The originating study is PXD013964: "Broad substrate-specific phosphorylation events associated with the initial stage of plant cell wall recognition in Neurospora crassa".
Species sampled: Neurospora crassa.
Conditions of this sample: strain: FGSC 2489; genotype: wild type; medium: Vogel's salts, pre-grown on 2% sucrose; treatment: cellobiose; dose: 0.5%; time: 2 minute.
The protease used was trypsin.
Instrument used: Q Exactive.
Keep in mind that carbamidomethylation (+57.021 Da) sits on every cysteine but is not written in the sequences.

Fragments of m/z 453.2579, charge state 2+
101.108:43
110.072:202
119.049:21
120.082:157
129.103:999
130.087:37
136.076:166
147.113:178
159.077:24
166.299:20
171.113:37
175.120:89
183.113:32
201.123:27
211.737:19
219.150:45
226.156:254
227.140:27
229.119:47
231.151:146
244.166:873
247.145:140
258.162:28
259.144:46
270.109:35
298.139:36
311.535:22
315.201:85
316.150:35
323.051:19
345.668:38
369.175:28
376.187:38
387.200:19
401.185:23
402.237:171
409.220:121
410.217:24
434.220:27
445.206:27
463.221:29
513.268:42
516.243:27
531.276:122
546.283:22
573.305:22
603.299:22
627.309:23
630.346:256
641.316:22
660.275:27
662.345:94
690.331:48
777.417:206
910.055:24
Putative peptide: KFVESAPK - almost certain
PTMs: none | Calculated monoisotopic mass: 904.5018 Da | Mass error: -0.6 ppm | Matched intensity: 75% | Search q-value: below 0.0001 | Taxon: Neurospora crassa | Residues the ladder does not order: none
Marked peaks:
- 129.103: y1-H2O
- 244.166: y2
- 630.346: y6
- 226.156: y2-H2O
- 777.417: y7
- 147.113: y1
- 402.237: y4
- 120.082: Imm-F
- 247.145: int(FV)
- 531.276: y5
- 662.345: b6
- 315.201: y3
- 229.119: int(VE)
- 259.144: b2-NH3
- 219.150: int(FV-CO)
- 101.108: a1
- 513.268: y5-H2O
- 376.187: int(FVE)
- 130.087: y1-NH3
- 298.139: int(VES-H2O)
- 316.150: int(VES)
- 463.221: int(FVES)
- 258.162: b2-H2O
- 201.123: int(VE-CO)
- 227.140: y2-NH3
- 159.077: int(SA)
- 573.305: b5-H2O